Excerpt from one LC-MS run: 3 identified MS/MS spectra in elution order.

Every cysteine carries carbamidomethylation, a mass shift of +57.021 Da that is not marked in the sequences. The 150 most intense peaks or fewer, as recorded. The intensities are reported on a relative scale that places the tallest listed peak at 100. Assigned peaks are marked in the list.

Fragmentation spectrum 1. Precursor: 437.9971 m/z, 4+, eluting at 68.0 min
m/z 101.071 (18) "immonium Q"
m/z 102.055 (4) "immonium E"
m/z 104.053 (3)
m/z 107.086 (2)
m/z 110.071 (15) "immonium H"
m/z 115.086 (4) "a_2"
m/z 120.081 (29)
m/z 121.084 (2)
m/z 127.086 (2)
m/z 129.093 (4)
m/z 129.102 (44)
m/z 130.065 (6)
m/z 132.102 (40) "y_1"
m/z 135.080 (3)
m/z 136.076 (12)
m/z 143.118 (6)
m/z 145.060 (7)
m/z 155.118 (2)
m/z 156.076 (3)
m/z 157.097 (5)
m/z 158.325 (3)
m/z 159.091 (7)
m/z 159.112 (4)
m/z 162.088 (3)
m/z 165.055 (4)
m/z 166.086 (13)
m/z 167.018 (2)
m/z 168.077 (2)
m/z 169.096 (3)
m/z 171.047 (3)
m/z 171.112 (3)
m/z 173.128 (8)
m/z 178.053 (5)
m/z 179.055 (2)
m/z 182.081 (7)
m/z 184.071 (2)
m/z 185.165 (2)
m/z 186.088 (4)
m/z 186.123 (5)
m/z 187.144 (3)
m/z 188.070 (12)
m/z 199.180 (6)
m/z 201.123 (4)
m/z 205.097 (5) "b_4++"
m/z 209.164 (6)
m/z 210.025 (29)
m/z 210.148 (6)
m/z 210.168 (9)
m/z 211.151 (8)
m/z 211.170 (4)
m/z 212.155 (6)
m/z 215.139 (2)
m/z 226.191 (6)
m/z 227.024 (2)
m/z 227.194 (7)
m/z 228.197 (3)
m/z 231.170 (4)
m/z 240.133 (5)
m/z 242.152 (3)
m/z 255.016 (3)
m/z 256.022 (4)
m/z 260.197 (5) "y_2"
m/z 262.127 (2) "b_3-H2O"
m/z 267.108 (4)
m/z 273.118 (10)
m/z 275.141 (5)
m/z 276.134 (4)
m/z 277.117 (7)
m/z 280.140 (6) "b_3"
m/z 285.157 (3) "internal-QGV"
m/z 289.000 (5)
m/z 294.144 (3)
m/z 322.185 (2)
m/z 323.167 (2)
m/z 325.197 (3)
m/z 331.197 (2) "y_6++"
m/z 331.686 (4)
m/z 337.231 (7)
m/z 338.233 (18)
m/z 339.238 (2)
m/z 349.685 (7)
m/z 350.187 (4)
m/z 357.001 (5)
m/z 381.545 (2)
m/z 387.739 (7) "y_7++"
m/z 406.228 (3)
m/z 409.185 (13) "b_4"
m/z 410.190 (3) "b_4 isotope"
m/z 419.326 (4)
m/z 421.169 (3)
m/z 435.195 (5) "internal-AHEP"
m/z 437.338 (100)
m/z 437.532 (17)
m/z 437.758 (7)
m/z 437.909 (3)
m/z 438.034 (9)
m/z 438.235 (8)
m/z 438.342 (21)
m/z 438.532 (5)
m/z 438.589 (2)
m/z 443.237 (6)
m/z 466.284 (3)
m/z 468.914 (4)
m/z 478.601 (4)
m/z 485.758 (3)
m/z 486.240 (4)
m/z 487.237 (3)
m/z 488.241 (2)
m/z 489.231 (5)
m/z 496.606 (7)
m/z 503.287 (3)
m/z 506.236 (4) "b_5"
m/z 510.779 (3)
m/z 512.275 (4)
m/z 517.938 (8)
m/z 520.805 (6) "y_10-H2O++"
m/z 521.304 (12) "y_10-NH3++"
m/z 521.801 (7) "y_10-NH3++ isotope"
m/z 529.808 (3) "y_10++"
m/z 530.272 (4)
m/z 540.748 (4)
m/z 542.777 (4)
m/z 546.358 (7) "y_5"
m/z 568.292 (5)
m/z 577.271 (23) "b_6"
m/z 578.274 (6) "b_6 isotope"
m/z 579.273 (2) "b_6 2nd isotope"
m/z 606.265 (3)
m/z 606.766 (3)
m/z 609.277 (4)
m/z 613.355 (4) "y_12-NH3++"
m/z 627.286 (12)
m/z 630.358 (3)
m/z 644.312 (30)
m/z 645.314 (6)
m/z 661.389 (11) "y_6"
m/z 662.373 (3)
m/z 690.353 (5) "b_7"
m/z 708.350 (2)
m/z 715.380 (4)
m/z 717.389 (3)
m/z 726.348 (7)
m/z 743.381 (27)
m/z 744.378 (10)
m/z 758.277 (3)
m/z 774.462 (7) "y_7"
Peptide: AAHEPAIQGVLDTGKKL selected as M+1
Confidence: 98%
Theoretical neutral mass: 1746.9628 Da; Bonds covered: 10 of 16

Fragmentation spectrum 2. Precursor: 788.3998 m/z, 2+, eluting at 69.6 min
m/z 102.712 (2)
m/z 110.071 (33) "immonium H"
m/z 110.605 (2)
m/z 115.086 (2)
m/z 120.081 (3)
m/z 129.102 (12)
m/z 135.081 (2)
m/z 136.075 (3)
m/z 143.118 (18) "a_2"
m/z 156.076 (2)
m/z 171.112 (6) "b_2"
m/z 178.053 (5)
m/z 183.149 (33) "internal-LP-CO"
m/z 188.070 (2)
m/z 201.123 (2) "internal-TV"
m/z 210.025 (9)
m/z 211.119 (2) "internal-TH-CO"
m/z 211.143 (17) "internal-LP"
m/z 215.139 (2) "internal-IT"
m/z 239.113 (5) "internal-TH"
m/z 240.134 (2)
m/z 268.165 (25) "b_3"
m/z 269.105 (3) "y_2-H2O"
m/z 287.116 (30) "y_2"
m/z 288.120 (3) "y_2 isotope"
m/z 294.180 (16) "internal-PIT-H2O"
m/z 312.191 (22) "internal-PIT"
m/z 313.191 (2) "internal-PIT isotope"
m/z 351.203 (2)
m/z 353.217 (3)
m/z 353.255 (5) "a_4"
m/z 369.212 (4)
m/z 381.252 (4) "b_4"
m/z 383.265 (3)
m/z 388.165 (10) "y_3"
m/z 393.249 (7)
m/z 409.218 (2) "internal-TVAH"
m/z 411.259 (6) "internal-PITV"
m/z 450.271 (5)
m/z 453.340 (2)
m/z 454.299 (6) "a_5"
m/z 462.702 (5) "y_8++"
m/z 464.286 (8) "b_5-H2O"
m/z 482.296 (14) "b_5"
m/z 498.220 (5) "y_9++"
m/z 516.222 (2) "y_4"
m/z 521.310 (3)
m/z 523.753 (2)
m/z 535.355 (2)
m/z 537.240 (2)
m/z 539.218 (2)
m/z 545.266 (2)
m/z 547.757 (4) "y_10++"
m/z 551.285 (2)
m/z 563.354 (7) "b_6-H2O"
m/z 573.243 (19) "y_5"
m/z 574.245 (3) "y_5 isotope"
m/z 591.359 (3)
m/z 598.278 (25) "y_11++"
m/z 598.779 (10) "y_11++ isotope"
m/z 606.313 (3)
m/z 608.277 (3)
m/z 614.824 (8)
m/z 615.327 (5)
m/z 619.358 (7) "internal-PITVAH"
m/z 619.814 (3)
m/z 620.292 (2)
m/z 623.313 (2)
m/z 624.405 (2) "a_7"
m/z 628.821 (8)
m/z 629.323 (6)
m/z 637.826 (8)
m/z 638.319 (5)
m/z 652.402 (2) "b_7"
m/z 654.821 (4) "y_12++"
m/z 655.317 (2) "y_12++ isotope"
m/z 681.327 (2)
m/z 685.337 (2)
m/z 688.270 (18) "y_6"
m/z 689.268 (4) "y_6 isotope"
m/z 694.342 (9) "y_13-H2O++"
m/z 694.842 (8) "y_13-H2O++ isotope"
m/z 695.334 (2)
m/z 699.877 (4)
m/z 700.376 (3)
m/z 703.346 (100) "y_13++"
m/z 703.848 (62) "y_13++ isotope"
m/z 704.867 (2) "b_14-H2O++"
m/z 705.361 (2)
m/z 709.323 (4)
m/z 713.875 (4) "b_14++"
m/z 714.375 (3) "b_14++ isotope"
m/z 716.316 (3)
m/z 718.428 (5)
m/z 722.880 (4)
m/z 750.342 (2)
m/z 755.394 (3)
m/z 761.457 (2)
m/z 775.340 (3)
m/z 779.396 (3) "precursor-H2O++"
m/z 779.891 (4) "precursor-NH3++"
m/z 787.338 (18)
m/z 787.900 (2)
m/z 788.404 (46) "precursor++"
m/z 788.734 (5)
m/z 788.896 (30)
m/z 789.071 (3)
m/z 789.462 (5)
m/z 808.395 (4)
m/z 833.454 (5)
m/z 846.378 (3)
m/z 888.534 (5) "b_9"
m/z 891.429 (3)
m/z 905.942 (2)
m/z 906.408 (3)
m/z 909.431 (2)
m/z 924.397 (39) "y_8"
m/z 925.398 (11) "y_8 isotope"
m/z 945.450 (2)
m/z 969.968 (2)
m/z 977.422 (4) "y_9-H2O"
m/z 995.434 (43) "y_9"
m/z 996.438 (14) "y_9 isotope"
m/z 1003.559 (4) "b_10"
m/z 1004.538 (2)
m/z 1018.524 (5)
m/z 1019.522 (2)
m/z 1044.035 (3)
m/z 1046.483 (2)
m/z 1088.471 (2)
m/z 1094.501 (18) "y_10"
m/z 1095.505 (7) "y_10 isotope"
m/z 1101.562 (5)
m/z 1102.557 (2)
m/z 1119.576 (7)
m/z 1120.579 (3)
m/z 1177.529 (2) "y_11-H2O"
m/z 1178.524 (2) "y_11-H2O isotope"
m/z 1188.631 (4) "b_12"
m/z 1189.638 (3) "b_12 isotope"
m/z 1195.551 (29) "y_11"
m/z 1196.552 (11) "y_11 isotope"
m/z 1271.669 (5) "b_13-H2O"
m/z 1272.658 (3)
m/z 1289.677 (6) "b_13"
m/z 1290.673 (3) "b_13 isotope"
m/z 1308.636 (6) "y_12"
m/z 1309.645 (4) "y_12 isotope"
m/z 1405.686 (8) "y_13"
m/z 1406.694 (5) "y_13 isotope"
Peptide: GLPITVAHVDGQTHM
Confidence: 99%
Theoretical neutral mass: 1574.7875 Da; Bonds covered: 12 of 14; Peptide ends: one end was not made by the enzyme

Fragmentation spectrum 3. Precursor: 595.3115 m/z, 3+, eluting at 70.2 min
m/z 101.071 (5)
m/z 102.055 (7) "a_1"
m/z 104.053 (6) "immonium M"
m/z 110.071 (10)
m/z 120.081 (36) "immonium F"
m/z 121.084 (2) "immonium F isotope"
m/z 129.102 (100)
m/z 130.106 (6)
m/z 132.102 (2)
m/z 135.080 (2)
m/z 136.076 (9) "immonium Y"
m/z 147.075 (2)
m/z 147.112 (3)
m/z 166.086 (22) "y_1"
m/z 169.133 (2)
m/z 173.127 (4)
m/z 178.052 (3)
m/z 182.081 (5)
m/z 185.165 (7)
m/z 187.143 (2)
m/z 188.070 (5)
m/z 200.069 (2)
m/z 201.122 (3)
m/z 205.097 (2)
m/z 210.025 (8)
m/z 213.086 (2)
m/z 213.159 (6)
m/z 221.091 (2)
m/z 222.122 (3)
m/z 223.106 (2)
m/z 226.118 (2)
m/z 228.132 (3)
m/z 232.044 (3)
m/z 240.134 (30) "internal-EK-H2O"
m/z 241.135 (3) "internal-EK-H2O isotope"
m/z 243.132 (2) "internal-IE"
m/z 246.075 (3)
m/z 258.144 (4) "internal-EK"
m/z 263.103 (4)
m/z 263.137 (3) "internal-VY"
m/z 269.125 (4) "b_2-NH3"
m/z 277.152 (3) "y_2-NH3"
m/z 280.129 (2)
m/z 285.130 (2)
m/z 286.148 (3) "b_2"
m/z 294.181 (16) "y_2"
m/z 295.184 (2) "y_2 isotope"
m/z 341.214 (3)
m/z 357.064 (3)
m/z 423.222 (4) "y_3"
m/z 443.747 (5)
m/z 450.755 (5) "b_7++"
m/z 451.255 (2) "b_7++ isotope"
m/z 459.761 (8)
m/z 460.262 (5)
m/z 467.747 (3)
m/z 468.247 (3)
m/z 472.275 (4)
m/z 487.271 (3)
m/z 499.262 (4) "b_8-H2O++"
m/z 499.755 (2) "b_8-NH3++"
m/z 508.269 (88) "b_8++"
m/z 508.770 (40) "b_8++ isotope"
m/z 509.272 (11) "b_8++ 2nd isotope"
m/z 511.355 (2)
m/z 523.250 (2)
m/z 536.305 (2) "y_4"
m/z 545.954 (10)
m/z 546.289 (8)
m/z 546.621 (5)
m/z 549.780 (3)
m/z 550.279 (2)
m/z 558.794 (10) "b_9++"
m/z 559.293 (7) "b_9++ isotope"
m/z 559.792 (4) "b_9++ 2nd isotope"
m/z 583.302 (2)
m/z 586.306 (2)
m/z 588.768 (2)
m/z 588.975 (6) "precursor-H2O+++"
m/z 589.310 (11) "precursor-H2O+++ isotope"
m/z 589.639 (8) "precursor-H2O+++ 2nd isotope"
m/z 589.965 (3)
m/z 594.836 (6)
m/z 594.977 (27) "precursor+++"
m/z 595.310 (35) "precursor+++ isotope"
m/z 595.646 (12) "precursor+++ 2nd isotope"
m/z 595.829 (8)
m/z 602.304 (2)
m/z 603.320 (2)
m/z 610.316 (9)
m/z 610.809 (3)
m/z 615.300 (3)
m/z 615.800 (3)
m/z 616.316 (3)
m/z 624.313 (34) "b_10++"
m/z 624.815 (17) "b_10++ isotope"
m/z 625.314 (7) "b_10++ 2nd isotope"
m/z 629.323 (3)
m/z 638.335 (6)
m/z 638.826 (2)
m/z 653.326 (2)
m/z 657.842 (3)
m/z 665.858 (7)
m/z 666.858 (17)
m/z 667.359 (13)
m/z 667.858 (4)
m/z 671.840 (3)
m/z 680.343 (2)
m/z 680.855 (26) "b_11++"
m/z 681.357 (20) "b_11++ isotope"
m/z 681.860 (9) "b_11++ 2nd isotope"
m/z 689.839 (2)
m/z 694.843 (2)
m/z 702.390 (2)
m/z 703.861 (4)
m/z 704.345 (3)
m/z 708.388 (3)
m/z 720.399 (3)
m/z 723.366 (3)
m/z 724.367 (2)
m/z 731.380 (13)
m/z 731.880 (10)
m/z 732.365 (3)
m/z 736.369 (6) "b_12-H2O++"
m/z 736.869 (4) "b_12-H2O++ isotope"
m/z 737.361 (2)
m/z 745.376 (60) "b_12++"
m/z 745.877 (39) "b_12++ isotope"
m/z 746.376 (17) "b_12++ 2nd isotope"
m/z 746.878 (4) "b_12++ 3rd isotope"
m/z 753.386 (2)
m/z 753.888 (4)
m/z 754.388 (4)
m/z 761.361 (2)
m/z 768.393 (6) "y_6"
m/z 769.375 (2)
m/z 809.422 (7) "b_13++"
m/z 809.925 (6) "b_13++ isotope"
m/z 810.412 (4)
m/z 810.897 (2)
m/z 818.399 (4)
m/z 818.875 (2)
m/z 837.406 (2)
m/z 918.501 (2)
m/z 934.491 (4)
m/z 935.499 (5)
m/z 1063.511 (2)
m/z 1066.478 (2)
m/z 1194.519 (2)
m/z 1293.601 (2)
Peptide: ERPRVVYDTMIEKF selected as M+1
Confidence: 99%
Theoretical neutral mass: 1781.9134 Da; Bonds covered: 8 of 13

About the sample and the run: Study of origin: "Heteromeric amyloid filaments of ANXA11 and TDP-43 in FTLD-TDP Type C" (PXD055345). This sample is of Homo sapiens origin. The sample: material: prefrontal cortex, sarkosyl-insoluble filament extract; clinical group: FTLD-TDP type C; extract: sarkosyl-insoluble, chymotrypsin digest; fraction: 4. Protease: chymotrypsin. Mass spectrometer Q Exactive Plus, fragmentation HCD.